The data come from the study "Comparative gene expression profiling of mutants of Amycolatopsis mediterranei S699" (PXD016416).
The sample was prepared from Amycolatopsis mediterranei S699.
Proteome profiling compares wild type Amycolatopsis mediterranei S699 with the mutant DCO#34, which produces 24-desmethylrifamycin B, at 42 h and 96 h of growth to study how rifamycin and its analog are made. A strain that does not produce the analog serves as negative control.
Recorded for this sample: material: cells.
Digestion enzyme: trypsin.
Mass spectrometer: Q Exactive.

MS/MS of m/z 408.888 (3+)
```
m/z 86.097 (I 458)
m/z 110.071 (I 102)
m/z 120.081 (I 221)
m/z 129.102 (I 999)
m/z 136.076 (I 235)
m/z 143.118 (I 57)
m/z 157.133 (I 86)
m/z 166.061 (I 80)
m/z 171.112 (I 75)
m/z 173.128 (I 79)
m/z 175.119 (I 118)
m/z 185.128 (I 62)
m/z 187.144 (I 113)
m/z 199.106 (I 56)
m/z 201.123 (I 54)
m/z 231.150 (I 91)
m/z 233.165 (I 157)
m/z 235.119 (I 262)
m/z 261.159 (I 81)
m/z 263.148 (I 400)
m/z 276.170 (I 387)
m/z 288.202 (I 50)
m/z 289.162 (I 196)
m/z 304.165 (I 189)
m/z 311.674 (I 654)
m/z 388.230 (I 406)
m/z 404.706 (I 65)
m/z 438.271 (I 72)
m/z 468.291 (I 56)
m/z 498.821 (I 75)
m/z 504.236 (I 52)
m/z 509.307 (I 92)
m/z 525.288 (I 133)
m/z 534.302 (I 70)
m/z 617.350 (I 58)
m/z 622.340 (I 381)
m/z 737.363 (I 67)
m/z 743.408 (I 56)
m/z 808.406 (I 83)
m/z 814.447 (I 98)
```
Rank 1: [+57.0215]-VFLADPHVGGR (prob. 70%)
Observed mass: 1223.642 Da
Fragment ions:
* 175.119 = y1
* 289.162 = y3
* 388.230 = y4
* 525.288 = y5
* 263.148 = y5 2+
* 622.340 = y6
* 311.674 = y6 2+
* 737.363 = y7
* 808.406 = y8
* 404.706 = y8 2+
* 304.165 = b2
* 129.102 = a1
* 276.170 = a2
* 157.133 = int(LA-CO)
* 185.128 = int(LA)
* 233.165 = int(FL-CO)
* 235.119 = int(PH)
* 261.159 = int(FL)
* 86.097 = L/I immonium
* 110.071 = H immonium
* 120.081 = F immonium